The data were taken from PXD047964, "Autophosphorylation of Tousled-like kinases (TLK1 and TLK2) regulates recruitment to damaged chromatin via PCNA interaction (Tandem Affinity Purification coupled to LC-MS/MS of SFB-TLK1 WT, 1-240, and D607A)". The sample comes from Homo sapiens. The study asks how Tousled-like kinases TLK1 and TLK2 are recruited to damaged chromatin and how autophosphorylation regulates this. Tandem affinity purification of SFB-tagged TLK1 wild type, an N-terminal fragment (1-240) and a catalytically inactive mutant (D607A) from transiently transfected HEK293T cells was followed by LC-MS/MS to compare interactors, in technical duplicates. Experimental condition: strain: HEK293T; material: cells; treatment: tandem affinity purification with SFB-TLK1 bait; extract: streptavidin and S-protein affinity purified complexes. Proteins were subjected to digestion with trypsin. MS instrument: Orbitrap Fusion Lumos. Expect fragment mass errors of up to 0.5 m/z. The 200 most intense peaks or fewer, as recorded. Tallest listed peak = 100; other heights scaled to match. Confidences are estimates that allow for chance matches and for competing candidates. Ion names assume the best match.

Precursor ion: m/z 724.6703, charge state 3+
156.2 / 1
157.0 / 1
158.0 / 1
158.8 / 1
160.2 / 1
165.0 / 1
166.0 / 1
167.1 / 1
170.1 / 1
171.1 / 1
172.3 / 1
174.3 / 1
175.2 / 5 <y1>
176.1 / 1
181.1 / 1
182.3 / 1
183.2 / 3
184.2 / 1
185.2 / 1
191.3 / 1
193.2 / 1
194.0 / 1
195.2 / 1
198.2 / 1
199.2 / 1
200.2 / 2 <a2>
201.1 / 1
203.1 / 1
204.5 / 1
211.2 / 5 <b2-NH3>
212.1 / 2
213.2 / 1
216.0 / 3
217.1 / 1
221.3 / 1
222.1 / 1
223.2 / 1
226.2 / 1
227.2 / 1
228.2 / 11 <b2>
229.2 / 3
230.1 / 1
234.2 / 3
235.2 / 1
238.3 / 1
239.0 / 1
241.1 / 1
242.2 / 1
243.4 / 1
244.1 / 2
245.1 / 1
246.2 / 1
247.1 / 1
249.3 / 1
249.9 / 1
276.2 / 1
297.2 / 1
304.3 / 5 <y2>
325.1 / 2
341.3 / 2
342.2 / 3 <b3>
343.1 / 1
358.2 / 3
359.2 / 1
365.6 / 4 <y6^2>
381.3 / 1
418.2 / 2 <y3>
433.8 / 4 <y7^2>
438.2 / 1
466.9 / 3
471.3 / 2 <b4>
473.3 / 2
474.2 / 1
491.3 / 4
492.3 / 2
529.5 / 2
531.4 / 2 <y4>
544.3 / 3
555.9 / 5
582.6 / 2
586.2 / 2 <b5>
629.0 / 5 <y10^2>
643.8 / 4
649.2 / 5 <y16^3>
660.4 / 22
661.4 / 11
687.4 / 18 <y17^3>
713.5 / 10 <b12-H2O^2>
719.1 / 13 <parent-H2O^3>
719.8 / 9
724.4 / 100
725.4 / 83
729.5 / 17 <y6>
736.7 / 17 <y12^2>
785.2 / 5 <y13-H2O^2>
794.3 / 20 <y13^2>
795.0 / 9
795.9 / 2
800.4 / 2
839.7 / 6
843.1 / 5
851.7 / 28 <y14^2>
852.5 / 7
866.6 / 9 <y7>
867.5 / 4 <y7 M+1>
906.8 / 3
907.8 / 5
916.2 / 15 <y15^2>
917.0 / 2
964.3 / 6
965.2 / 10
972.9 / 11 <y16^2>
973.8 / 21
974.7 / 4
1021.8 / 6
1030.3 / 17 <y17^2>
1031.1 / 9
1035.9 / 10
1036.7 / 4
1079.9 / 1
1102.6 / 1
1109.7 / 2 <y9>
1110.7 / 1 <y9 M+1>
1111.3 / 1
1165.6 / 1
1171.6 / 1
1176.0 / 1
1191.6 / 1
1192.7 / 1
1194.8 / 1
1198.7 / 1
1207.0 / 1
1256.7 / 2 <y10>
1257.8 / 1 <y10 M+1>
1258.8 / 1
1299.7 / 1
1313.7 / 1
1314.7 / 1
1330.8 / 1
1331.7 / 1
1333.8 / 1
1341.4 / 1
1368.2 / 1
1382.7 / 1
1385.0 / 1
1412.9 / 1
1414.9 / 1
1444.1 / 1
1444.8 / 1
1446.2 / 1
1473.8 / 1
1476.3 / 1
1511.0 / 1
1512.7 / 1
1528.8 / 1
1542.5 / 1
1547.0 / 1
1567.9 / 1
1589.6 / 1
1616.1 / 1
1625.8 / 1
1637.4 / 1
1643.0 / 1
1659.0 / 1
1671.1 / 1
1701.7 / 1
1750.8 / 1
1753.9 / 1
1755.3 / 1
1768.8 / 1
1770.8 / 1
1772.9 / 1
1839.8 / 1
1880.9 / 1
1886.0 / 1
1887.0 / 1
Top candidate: INNEDN(+0.98)SQFKDHPTLNER (25%); else INNEDNSQ(+0.98)FKDHPTLNER (20%)
The doubt is over which residue is modified.